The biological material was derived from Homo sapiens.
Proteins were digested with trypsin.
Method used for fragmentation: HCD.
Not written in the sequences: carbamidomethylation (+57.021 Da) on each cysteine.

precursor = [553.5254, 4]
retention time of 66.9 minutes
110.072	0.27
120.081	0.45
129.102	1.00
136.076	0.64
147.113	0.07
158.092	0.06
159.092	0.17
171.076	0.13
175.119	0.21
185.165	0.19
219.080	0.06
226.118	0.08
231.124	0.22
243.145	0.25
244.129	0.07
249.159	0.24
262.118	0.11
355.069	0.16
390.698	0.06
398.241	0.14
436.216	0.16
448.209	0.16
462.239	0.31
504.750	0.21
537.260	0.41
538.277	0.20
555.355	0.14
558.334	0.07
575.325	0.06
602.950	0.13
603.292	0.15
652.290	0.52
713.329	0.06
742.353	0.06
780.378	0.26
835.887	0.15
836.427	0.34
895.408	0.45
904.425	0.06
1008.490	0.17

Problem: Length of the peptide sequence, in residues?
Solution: Length: 18 residues.

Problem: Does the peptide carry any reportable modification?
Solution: No modifications to list.

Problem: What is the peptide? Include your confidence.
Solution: IYKHWDFNVIDKDTSSSR 99%

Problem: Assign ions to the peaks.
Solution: 175.119 -> y1, 436.216 -> y4, 537.260 -> y5, 652.290 -> y6, 780.378 -> y7, 390.698 -> y7^2+, 895.408 -> y8, 448.209 -> y8^2+, 1008.490 -> y9, 504.750 -> y9^2+, 742.353 -> y13^2+, 602.950 -> y15^3+, 158.092 -> y1-17, 249.159 -> a2, 244.129 -> internal-DK, 262.118 -> internal-FN, 110.072 -> immonium H, 120.081 -> immonium F, 136.076 -> immonium Y, 159.092 -> immonium W

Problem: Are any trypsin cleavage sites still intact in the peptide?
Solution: It contains 2, located after K3 and K12.

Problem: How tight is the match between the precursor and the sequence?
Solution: The deviation from the calculated m/z of 553.5262 is -1.4 ppm.

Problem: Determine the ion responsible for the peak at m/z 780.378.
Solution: The signal at m/z 780.378 corresponds to y7, namely the last 7 residues (KDTSSSR), charge 1+.